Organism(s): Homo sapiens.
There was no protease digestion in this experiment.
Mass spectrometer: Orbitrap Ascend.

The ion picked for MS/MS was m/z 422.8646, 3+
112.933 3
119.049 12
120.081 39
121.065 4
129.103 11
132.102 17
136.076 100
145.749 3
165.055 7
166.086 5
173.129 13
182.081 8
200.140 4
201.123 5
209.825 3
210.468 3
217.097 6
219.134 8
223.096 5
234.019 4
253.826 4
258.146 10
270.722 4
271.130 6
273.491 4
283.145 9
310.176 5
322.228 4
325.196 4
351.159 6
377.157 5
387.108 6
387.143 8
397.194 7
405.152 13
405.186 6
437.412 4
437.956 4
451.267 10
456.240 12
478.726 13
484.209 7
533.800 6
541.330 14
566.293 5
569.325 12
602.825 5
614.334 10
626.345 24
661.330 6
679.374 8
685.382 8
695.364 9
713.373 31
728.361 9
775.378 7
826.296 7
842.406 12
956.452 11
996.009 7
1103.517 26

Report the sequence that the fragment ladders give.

The neutral mass is 1265.572 Da for the 3+ precursor at m/z 422.8646.

y ladder, starting at 19.018 for water plus a proton, read from the C-terminus:
y1 182.081: +163.063 = Y
y2 310.176: +128.095 = K
y? 728.361: +418.185 = a gap (residues unknown)
y? 842.406: +114.045 = N
y? 956.452: +114.046 = N
y? 1103.517: +147.065 = F
Whole peptide (MH+) minus the last y ion: 163.06 = Y

Sequence with mass gaps: YFNN<gap 418.185>KY.

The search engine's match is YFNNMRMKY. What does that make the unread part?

418.185 Da is MRM, whose residues add up to 418.182.
Calculated mass 1265.569 Da; observed 1265.572 Da.

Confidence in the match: 0.99
Fragment matches:
  120.081 imm F
  136.076 imm Y
  182.081 y1
  283.145 a2
  310.176 y2
  397.194 a3
  478.726 y7²⁺
  728.361 y5
  842.406 y6
  956.452 y7
  1103.517 y8